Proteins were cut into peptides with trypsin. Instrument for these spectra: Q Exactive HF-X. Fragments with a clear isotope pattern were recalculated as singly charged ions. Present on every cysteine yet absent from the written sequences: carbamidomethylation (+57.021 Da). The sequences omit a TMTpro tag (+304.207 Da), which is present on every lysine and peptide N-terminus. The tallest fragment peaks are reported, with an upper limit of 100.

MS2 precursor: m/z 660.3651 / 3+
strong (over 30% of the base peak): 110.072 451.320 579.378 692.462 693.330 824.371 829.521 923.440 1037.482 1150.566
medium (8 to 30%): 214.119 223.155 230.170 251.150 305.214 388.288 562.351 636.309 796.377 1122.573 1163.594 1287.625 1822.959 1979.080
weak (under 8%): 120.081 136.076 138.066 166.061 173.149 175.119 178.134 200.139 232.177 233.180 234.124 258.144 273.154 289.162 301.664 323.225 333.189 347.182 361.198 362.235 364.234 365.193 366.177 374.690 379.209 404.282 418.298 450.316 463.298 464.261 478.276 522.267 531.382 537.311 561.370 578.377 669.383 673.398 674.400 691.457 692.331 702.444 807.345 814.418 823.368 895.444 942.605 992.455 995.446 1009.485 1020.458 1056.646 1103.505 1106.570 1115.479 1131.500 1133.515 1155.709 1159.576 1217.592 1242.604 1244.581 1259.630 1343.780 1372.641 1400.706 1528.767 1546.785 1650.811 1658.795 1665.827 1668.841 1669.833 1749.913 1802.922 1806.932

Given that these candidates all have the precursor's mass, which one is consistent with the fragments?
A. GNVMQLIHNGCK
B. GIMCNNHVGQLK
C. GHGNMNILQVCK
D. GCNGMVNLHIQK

The answer is GCNGMVNLHIQK, option D. Matching the b and y ions to the spectrum gives 3 for A, 5 for B, 3 for C and 19 for D.

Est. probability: 99%
Interpreted peaks:
110.072 immonium H
214.119 int(VN)
223.155 int(LH-CO)
251.150 int(LH)
305.214 whole tag
362.235 b1
364.234 int(LHI)
365.193 int(NLH)
379.209 int(HIQ)
451.320 y1
464.261 int(VNLH)
478.276 int(NLHI)
522.267 b2
561.370 y2-H2O
562.351 y2-NH3
579.378 y2
636.309 b3
692.462 y3
693.330 b4
796.377 a5
807.345 b5-NH3
824.371 b5
829.521 y4
895.444 a6
923.440 b6
942.605 y5
1009.485 a7
1020.458 b7-NH3
1037.482 b7
1056.646 y6
1122.573 a8
1150.566 b8
1155.709 y7
1259.630 a9
1287.625 b9
1343.780 y9
1400.706 b10
1528.767 b11
1979.080 precursor